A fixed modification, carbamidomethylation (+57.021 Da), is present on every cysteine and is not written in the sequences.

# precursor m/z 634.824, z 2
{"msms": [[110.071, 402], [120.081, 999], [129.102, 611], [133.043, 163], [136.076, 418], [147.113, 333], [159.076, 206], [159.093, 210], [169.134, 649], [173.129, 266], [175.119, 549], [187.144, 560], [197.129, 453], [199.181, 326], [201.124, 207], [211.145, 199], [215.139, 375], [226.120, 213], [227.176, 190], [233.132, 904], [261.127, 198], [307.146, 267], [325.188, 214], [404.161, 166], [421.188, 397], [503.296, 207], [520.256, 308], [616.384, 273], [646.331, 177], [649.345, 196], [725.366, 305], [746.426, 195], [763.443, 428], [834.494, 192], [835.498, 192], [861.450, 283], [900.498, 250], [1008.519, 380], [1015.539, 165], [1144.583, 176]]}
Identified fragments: y1 +K at 147.11 | y2 +C at 307.15 | y3 +N at 421.19 | y4 +V at 520.26 | y6 +LL at 746.43 | y7 +D at 861.45 | y8 +F at 1008.52 | b2 +M[Oxidation]L at 261.13 | y1-18 at 129.10 | y3-17 at 404.16 | b2-64 at 197.13 | a2 at 233.13 | F immonium at 120.08 | C(cam) immonium at 133.04
Proposed sequence: M[Oxidation]LFDLLVNCK
Estimated probability: 99%
Mods: oxidation on M1
Elemental formula: C56H93N13O16S2
Theoretical neutral mass: 1267.6305 Da
Intensity explained: 43%
Protein match: HEAT repeat-containing protein 1 (HEATR1, Q9H583)
Taxon: Homo sapiens
Observed mass: 1267.633 Da

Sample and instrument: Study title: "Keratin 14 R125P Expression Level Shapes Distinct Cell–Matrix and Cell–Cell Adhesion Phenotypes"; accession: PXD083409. Sample from Homo sapiens. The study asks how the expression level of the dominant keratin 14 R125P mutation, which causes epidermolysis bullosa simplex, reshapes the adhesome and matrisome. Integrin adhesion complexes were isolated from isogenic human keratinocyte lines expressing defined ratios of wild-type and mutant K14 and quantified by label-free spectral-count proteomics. The sample: material: integrin adhesion complexes from keratinocytes; time: 72 h culture; extract: DTBP-crosslinked integrin adhesion complex isolation, in-gel trypsin digestion. The peptides come from proteins digested with trypsin. Measured on Q Exactive HF.